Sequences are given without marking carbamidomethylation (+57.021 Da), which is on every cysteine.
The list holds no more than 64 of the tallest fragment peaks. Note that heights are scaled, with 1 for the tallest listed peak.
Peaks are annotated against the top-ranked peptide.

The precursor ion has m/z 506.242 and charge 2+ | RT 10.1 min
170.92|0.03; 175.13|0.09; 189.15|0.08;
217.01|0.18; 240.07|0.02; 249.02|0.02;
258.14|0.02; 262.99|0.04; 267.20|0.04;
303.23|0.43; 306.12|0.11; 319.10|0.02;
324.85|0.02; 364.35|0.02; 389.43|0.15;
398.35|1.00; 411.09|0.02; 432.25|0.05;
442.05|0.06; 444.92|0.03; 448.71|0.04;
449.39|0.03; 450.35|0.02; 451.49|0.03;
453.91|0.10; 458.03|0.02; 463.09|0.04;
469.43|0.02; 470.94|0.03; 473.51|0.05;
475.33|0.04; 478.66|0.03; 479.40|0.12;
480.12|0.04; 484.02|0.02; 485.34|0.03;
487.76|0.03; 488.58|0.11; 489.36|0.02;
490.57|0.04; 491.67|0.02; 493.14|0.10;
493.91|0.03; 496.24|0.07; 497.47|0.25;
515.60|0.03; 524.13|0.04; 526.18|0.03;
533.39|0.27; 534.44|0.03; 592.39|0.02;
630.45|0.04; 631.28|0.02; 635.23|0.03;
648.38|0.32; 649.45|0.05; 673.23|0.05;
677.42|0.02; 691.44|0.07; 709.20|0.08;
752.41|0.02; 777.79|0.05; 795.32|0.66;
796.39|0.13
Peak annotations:
  175.13 y1
  303.23 y2
  432.25 y3
  533.39 y4
  648.38 y5
  795.32 y6
  398.35 y6²⁺
  217.01 b2
  479.40 b4
  709.20 b6
  389.43 y6-H2O²⁺
  453.91 y7-H2O²⁺
  189.15 a2
  497.47 p-H2O²⁺
  534.44 y4 iso1
  649.45 y5 iso1
  796.39 y6 iso1
Top hit: SEFDTEKR (prob. 99%)
Modified residues: none
Molecular formula: C42H66N12O17
Monoisotopic mass: 1010.4669 Da
Explained intensity: 70%
Backbone bonds with an ion: 6 of 7
Order not fixed by the main ion series: S1-E2

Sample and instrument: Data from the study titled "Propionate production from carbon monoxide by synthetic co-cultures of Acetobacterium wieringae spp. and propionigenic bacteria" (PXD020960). The study's record names Acetobacterium wieringae and Anaerotignum neopropionicum DSM 3847. The study asks how a synthetic co-culture of the carboxydotrophic acetogen Acetobacterium wieringae strain JM and the propionigenic Anaerotignum neopropionicum converts carbon monoxide into propionate. Co-cultures grown on CO with acetate were sampled for proteomics at the acetogenic phase (day 4) and at later propionigenic phases (days 11 and 15); gel lanes were cut into slices and measured separately. Conditions of this sample: strain: Acetobacterium wieringae strain JM + Anaerotignum neopropionicum DSM 3847; material: cell pellet; treatment: carbon monoxide with 20 mM acetate; medium: basal medium with 1 mM formate, 0.1 g/L yeast extract, 20 mM acetate, CO/N2/CO2 (50:30:20) headspace; time: day 4; extract: SDS lysate, in-gel trypsin digest; fraction: gel slice 2. Proteolytic enzyme: trypsin. Tandem mass spectra were obtained on LTQ Orbitrap by means of CID fragmentation. Fragment masses are of low resolution, good to about 0.5 m/z.